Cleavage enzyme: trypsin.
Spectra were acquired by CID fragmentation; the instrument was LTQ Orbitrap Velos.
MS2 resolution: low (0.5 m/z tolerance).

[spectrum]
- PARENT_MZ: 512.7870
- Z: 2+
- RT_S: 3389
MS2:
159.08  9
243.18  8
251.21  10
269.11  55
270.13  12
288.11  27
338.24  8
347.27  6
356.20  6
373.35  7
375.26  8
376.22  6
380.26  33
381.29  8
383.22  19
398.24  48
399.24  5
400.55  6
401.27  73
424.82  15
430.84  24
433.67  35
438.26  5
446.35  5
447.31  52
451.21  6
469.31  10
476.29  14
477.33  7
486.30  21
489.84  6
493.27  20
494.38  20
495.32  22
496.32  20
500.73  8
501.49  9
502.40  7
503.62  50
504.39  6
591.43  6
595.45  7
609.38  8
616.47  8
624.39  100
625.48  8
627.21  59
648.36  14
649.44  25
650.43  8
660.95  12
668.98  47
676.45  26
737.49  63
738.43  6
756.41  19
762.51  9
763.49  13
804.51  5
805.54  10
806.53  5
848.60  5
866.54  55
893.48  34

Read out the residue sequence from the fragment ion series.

Precursor (2+) at m/z 512.7870: neutral mass 1023.559 Da.

y ions, from the C-terminus, starting at water plus a proton (19.018):
y2 269.11: +250.09 = possibly C + F, or C + M(+15.99), or H + L/I, or S + Y
y3 398.24: +129.13 = E
y5 624.39: +226.15 = possibly E + P, or L/I + L/I
y6 737.49: +113.10 = L/I
y7 866.54: +129.05 = E
The gap from the last y ion to the whole peptide (MH+) is 158.03, which corresponds to possibly A + S, or G + T

b ladder from the N-terminus, baseline proton = 1.007:
b2 159.08: +158.07 = possibly A + S, or G + T
b3 288.11: +129.03 = E
b4 401.27: +113.16 = L/I
b? 756.41: +355.14 = a gap of unknown composition
b? 893.48: +137.07 = H
Delta mass, final b ion to full peptide (MH+ minus water): 113.08 = L/I

Result: [158.07]EL[226.15]EHL, incomplete where a mass is shown. Any L could be I.

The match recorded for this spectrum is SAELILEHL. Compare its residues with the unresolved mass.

Gap 158.07 -> SA (158.069)
Gap 226.15 -> IL (226.168)
The peptide's calculated mass is 1023.560 Da.

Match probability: 99%
Interpreted peaks: b2 (159.08), y2-H2O (251.21), y2 (269.11), b3 (288.11), b4-H2O (383.22), y3 (398.24), y3+i (399.24), b4 (401.27), y7(2+) (433.67), b8(2+) (447.31), y8(2+) (469.31), a5 (486.30), y4-H2O (493.27), prec-H2O(2+) (503.62), b6-H2O (609.38), y5 (624.39), y5+i (625.48), y6 (737.49), b7 (756.41), y7-H2O (848.60), y7 (866.54), b8 (893.48)